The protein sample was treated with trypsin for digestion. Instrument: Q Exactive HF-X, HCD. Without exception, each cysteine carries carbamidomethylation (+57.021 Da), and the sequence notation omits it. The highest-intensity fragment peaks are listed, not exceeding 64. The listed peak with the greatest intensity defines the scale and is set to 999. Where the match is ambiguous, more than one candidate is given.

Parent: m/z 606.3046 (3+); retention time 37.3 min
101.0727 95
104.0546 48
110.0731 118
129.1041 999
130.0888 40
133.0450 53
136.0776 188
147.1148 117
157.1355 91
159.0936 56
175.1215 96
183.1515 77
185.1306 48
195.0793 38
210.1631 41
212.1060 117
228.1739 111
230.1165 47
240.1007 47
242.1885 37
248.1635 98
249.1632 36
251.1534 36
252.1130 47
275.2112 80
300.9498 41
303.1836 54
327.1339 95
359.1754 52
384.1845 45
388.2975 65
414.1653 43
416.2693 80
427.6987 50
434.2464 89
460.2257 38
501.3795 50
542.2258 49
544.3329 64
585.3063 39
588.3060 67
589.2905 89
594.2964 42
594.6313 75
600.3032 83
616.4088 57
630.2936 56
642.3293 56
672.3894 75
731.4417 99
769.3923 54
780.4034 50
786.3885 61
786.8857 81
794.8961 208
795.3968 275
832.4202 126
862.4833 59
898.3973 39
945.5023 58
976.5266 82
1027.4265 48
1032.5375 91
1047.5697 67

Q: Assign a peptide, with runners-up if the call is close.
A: {"QEYINHSLCQQLQR": "99%"}

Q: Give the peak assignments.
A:
101.0727 a1
110.0731 immonium H
133.0450 immonium C(cam)
136.0776 immonium Y
175.1215 y1
230.1165 a2
240.1007 b2-18
303.1836 y2
384.1845 b6-18(2+)
416.2693 y3
427.6987 b7-18(2+)
544.3329 y4
585.3063 y9(2+)
600.3032 precursor-18(3+)
630.2936 b5-18
642.3293 y10(2+)
672.3894 y5
780.4034 y12(2+)
832.4202 y6
945.5023 y7
1032.5375 y8
Looks chimeric with: KVPNDSQANMDDILKK, charge 3, m/z 605.99; its peaks: y1 147.1148, b2 228.1739, y2 275.2112, y3 388.2975, y5 616.4088, y6 731.4417, b7 769.3923, y7 862.4833, y8 976.5266, y9 1047.5697